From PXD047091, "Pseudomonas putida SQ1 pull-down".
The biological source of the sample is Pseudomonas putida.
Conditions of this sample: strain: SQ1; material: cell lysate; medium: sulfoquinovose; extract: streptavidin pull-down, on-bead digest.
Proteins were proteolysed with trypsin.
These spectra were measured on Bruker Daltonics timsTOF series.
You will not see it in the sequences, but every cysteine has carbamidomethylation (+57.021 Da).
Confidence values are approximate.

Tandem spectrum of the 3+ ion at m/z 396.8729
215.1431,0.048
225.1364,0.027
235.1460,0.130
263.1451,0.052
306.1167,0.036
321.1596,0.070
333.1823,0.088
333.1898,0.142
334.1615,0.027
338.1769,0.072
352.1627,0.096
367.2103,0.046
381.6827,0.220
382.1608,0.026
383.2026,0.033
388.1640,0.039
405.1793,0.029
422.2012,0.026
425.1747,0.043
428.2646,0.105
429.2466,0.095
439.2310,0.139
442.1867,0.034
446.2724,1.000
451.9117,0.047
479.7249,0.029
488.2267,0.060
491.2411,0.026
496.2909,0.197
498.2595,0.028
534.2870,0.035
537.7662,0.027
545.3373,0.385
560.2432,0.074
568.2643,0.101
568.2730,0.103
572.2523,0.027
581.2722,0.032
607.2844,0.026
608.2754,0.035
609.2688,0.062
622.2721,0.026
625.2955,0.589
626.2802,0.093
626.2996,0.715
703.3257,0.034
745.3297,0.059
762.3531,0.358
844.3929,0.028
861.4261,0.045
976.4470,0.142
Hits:
  VIDVHGETYR	99%
PTMs: none | Theoretical neutral mass: 1187.5935 Da | Precursor error: +2.8 ppm | Bond coverage: 6 of 9 | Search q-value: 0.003 | Neutral mass: 1187.597 Da | Peptide ends: one end was not made by the enzyme | Stretches of unproven order: V1-I2, T8-R10
Peak assignments:
321.1596 y2-NH3
352.1627 internal-DVH
381.6827 y6++
422.2012 y3-NH3
439.2310 y3
479.7249 y8-H2O++
568.2730 y4
607.2844 y5-H2O
608.2754 y5-NH3
625.2955 y5
745.3297 y6-NH3
762.3531 y6
844.3929 y7-NH3
861.4261 y7
976.4470 y8